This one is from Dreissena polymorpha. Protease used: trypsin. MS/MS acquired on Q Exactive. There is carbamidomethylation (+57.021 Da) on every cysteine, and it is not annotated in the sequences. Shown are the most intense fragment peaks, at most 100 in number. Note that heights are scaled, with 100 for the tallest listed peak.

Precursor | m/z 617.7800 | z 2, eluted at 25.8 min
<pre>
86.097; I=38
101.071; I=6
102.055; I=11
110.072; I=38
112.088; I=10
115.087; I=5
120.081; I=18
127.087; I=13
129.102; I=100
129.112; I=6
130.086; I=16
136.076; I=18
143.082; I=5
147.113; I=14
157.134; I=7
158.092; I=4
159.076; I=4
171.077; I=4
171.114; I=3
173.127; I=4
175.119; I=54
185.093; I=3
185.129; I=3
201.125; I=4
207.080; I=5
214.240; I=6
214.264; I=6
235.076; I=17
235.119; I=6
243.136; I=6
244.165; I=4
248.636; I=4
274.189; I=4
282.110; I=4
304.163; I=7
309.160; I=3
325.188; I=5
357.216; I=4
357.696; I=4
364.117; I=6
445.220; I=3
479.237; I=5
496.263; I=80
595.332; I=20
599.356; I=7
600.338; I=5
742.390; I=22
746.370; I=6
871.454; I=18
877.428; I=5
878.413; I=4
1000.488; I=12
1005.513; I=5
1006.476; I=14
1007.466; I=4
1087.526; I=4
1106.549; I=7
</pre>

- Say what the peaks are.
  {"175.119": "y1", "496.263": "y4", "595.332": "y5", "742.390": "y6", "871.454": "y7", "1000.488": "y8", "1087.526": "y9", "235.076": "b2", "364.117": "b3", "158.092": "y1-NH3", "479.237": "y4-NH3", "171.077": "b2-CH4SO", "207.080": "a2", "235.119": "internal PH", "102.055": "immonium E", "110.072": "immonium H", "112.088": "immonium R-NH3", "120.081": "immonium F", "129.112": "immonium R"}

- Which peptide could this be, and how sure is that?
  M(+15.99)SEEFVPHSR (very strong, 99%)

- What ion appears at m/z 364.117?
  m/z 364.117 is identified as b3, representing the first 3 residues (MSE), charge 1+.

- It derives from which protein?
  Nck-associated protein 1 (DPMN_007431, A0A9D4MXC6), residues 189 to 198.

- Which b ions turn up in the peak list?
  b2 and b3.